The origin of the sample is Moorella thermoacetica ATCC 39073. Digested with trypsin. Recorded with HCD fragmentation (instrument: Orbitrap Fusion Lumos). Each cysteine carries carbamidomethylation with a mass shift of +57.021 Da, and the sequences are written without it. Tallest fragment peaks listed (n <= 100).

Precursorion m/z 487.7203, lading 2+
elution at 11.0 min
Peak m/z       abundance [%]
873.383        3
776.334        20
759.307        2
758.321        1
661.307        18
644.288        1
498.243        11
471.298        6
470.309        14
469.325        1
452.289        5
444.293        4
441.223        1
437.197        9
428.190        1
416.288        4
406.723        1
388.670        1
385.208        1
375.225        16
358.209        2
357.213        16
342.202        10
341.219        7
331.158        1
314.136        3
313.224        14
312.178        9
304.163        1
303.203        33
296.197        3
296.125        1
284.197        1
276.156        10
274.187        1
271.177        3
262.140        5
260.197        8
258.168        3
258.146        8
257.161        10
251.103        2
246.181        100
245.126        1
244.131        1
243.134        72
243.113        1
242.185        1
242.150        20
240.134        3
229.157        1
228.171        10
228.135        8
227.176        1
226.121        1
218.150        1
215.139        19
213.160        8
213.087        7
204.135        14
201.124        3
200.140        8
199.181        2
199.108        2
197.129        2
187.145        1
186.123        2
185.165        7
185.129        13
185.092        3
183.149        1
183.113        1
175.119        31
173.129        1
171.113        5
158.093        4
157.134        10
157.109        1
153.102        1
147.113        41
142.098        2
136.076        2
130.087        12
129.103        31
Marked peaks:
175.119 y1 +R
312.178 y2 +H
441.223 y3 +E
498.243 y4 +G
661.307 y5 +Y
331.158 y5(2+)
776.334 y6 +D
388.670 y6(2+)
873.383 y7 +P
437.197 y7(2+)
199.108 b2 +TP
314.136 b3 +D
157.109 y1-H2O
158.093 y1-NH3
758.321 y6-H2O
759.307 y6-NH3
428.190 y7-H2O(2+)
296.125 b3-H2O
171.113 a2
136.076 immonium Y
Best hit: TPDYGEHR (confidence 99%)
Calculated monoisotopic mass: 973.4254 Da
Cleavages seen: 7 of 7
Neutral mass: 973.426 Da
Residues whose order the peaks leave open: none